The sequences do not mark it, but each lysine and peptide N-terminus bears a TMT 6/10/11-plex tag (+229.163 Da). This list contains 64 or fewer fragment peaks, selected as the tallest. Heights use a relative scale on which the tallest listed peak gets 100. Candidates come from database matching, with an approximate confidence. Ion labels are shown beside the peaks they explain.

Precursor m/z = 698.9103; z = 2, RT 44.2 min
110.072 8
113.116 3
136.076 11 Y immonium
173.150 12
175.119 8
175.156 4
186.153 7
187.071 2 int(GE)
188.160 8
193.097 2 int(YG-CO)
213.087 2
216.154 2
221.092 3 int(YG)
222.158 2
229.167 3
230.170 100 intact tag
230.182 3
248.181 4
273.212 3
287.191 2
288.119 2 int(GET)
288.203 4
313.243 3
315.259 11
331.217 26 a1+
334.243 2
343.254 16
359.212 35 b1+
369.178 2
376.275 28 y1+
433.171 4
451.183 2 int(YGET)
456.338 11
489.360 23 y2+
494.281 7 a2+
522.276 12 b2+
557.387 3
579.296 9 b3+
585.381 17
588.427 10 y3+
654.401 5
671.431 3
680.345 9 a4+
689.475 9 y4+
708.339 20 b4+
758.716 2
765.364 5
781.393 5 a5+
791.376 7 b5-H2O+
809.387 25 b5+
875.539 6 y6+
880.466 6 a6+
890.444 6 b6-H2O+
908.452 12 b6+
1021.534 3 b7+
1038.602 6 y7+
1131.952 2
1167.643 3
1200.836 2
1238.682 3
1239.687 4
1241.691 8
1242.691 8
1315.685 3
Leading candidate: EYGETVLK (prob. 99%)
Precursor mass error: +3.2 ppm
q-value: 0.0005
Protein: phosphoglucomutase (alpha-D-glucose-1,6-bisphosphate-dependent) (KIW84_064953, A0A9D5A9R0)
Position in protein: 529-536
Order taken from the database: none

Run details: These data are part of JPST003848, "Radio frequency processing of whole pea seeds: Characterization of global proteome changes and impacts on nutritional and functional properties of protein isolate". Species: Lathyrus oleraceus subsp. oleraceus. Yellow pea seeds were treated with radio frequency processing and the protein isolate was analysed by TMT-labelled global proteomics. Runs are fractions of two TMT plexes; the mixed conditions are labelled within each run. The sample: material: seed protein isolate. Cleavage enzyme: trypsin. The spectra come from Q Exactive, and fragmentation was by HCD.